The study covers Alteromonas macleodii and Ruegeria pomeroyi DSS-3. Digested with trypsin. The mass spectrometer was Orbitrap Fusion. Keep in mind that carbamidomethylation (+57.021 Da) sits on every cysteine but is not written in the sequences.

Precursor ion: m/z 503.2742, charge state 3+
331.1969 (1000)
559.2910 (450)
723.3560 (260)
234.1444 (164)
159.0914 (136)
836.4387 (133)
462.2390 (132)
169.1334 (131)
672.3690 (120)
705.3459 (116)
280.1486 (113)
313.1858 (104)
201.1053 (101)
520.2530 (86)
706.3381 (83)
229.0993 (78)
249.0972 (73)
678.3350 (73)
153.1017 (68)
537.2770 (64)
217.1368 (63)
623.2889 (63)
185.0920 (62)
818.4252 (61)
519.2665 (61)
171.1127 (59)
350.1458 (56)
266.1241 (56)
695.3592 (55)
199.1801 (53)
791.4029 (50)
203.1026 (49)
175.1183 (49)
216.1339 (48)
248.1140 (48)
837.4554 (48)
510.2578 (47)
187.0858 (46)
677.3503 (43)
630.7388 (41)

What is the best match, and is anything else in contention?
QHTLGWILPMPSK (prob. 0.99)

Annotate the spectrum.
159.0914 = imm. W, 171.1127 = int. LG, 185.0920 = int. PS, 201.1053 = int. PM-CO, 216.1339 = y2-H2O, 229.0993 = int. PM, 234.1444 = y2, 248.1140 = b2-H2O, 249.0972 = b2-NH3, 266.1241 = b2, 280.1486 = y5²⁺, 313.1858 = y3-H2O, 331.1969 = y3, 350.1458 = b3-NH3, 462.2390 = y4, 519.2665 = b5-H2O, 520.2530 = b5-NH3, 537.2770 = b5, 559.2910 = y5, 672.3690 = y6, 695.3592 = a6, 705.3459 = b6-H2O, 723.3560 = b6, 818.4252 = b7-H2O, 836.4387 = b7

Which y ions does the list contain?
y2, y3, y4, y5 and y6.

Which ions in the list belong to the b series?
b2, b5, b6 and b7.